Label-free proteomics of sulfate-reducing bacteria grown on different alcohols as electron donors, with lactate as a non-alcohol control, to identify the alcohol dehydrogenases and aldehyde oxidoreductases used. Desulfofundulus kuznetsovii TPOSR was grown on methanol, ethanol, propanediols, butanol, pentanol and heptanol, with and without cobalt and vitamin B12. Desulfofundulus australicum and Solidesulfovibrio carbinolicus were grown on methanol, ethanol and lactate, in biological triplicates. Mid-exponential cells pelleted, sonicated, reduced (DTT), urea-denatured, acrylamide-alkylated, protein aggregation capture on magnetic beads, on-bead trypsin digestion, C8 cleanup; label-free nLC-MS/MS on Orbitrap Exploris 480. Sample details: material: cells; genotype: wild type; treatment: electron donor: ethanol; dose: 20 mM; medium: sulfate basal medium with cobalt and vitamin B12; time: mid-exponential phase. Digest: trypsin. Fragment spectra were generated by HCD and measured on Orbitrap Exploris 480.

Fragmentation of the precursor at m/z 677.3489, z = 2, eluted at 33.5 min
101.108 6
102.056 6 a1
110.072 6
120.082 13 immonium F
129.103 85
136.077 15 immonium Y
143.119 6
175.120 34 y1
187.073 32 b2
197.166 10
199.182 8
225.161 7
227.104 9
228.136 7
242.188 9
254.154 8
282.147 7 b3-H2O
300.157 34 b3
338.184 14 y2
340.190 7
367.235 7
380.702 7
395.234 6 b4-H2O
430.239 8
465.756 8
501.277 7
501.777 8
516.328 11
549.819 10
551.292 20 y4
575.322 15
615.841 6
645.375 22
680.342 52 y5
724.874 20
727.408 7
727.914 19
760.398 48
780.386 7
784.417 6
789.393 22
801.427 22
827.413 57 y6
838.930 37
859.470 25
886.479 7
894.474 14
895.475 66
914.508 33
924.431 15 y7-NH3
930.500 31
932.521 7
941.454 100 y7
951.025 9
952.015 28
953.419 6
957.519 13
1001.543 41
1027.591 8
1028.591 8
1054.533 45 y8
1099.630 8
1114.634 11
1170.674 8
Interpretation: EGLLNFENVYR (99%)
Elemental formula: C61H92N16O19; Calculated monoisotopic mass: 1352.6725 Da; Share of listed intensity explained: 36%; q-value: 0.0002; Precursor neutral mass: 1352.683 Da; Residues whose order the peaks leave open: E1-G2, N8-V9
Probable co-eluting peptide: KIGFEPELLAAVDEVNKR [z=3] - 242.188 b2, 516.328 y4, 575.322 b5, 645.375 y5, 760.398 y6, 859.470 y7, 914.508 b8, 1001.543 y9, 1027.591 b9, 1114.634 y10